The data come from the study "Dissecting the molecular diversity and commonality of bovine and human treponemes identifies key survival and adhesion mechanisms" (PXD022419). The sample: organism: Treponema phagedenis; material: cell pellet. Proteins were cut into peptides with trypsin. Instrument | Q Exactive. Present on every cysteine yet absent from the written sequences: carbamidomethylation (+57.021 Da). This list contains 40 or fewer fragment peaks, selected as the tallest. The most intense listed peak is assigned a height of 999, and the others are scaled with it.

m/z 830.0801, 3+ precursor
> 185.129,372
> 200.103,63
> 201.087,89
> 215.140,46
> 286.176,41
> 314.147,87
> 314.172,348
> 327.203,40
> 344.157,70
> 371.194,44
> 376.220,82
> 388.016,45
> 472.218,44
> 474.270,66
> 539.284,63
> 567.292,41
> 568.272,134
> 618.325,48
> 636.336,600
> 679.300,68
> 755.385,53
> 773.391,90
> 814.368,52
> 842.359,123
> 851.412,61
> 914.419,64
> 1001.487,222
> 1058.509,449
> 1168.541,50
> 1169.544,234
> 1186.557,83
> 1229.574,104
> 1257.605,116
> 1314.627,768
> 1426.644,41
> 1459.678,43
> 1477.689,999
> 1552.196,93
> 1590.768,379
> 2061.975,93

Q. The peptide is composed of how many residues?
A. Residue count: 23.

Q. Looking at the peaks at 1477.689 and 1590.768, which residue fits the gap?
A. The gap is 113.079, which matches leucine or isoleucine (L/I), residue mass 113.084.

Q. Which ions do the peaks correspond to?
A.
185.129 → b2
200.103 → internal-AQ
201.087 → internal-AE
286.176 → a3
314.147 → internal-NAQ
314.172 → b3
344.157 → internal-GTNA
371.194 → internal-AELG
376.220 → y3
539.284 → y4
618.325 → y5-H2O
636.336 → y5
755.385 → y6-H2O
773.391 → y6
851.412 → y15-NH3 2+
1001.487 → y8
1058.509 → y9
1169.544 → y10-NH3
1186.557 → y10
1257.605 → y11
1314.627 → y12
1459.678 → y13-H2O
1477.689 → y13
1590.768 → y14
2061.975 → y19

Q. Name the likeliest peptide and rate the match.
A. IAELGTNAQIYGAQGPMHPYTQK (0.99)